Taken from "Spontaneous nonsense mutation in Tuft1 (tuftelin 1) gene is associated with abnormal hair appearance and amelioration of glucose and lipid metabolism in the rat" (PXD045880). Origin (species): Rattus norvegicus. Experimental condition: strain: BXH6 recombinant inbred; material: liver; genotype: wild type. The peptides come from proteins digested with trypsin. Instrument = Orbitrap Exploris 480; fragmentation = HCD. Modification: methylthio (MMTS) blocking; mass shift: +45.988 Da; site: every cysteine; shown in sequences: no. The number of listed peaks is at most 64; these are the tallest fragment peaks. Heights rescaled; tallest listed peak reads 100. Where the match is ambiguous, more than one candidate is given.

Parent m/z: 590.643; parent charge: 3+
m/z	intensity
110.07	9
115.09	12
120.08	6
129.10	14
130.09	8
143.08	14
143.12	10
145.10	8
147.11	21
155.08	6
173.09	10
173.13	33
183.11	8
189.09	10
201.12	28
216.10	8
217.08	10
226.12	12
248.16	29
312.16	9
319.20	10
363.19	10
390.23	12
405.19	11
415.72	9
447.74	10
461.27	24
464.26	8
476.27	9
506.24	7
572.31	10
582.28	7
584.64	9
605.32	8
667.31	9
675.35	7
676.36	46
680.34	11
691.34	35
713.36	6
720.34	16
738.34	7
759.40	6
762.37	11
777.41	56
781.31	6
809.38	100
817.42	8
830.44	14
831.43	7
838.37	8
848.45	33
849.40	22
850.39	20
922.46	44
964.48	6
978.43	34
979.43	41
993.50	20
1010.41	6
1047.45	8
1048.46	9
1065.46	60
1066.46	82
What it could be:
#1 AALAHSEEIATSQAAATK 0.99
PTMs: none
Monoisotopic mass: 1768.8955 Da
Share of listed intensity explained: 52%
Cleavages seen: 12 of 17
Residues the ladder does not order: L3-H5, S6-E7, S12-Q13
Identified fragments:
809.38 b8
777.41 y8
676.36 y7
922.46 b9
848.45 y9
248.16 y2
461.27 y5
147.11 y1
993.50 b10
830.44 y9-H2O
129.10 y1-H2O
143.08 b2
115.09 a2
390.23 y4
405.19 b8++
680.34 b7
319.20 y3
572.31 y6-NH3
217.08 int SE
173.09 int AT
189.09 int TS
415.72 y9-H2O++
110.07 imm. H
584.64 precursor-H2O+++
216.10 int SQ
145.10 int AT-CO
130.09 y1-NH3
464.26 b5
831.43 y9-NH3
759.40 y8-H2O
155.08 int AT-H2O
713.36 y14-H2O++
Probably mixed in: ISEEDELDTK (2+), giving b2 201.12, y3 363.19, y4 476.27, y5 605.32, y6 720.34, y8 978.43, y9 1065.46